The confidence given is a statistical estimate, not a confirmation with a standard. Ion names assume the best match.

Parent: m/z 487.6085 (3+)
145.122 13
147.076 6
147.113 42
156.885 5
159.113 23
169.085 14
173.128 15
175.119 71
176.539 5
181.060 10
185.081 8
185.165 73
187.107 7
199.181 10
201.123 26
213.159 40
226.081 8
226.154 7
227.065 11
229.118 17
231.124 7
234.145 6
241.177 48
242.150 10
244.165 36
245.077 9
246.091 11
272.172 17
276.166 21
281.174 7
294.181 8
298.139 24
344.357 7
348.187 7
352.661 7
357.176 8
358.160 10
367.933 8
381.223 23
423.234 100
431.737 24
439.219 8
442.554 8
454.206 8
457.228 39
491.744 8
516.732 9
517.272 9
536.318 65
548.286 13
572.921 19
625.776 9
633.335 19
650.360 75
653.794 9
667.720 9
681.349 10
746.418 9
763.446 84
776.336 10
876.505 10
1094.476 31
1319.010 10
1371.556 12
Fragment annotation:
175.119  y1+
185.165  a2+
201.123  internal-DI-CO
213.159  b2+
227.065  internal-ED-H2O
229.118  internal-DI
242.150  internal-IQ
245.077  internal-ED
276.166  y2+
357.176  internal-DIQ
358.160  internal-LED
423.234  y3+
439.219  b4-H2O+
457.228  b4+
536.318  y4+
633.335  y5-NH3+
650.360  y5+
681.349  b6-NH3+
746.418  y6-NH3+
763.446  y6+
Leading candidate: VLEDIQLNLFTR, very strong, 99%
Modifications: none; Error: +0.1 ppm; Bonds covered: 8 of 11; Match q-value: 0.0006; Protein match: Bifunctional glutamate/proline--tRNA ligase (Eprs1, Q8CGC7); Protein positions: 1404-1415; Precursor neutral mass: 1459.804 Da; Order taken from the database: V1-L2, E3-D4, I5-Q6

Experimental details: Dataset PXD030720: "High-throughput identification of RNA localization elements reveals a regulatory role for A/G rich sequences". This sample is of Mus musculus origin. The proteins had been digested by trypsin. The instrument was Q Exactive HF. Fragment m/z values are singly charged equivalents where a charge could be assigned, and as recorded otherwise.